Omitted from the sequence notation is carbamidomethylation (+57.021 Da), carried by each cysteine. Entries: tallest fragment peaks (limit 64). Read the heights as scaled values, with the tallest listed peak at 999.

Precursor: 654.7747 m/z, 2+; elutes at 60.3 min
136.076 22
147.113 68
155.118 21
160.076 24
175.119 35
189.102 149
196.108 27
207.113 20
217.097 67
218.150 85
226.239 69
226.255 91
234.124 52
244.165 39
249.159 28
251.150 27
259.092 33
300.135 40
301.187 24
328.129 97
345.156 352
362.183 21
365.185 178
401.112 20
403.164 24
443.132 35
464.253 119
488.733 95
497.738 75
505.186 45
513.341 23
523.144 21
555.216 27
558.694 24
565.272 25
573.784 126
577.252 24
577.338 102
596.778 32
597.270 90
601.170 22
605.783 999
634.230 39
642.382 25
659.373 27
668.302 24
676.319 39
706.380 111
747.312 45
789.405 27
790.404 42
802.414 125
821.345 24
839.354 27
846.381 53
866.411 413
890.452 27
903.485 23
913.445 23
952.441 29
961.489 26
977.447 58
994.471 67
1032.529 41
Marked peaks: y1 (147.11); b2-98 (217.10); y2 (218.15); y3-64 (301.19); b3-98 (345.16); y3 (365.19); int. CEL (403.16); b3 (443.13); y4 (464.25); y8-18(2+) (488.73); y8(2+) (497.74); b4-98 (505.19); y5-64 (513.34); y5 (577.34); prec-98(2+) (605.78); b5-98 (634.23); y6-64 (642.38); y6 (706.38); b6-98 (747.31); y7-64 (802.41); b7-98 (846.38); y7 (866.41); y8-17 (977.45); y8 (994.47)
Candidate: S(ph)FQCELVM(ox)AK (prob. 99%)
Modifications: phosphorylation on S1 and oxidation on M8 | Calculated monoisotopic mass: 1307.5291 Da | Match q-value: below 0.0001 | Observed mass: 1307.535 Da | Stretches of unproven order: S1-F2

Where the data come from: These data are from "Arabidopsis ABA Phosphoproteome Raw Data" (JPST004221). The biological material was derived from Arabidopsis thaliana. The sample: strain: Col-0; genotype: wild type; material: shoot; treatment: abscisic acid (ABA); dose: 50 µM; time: 90 min; extract: phosphopeptide enrichment (HAMMOC). Protein digestion was performed with trypsin. Instrument = Q Exactive; fragmentation = HCD.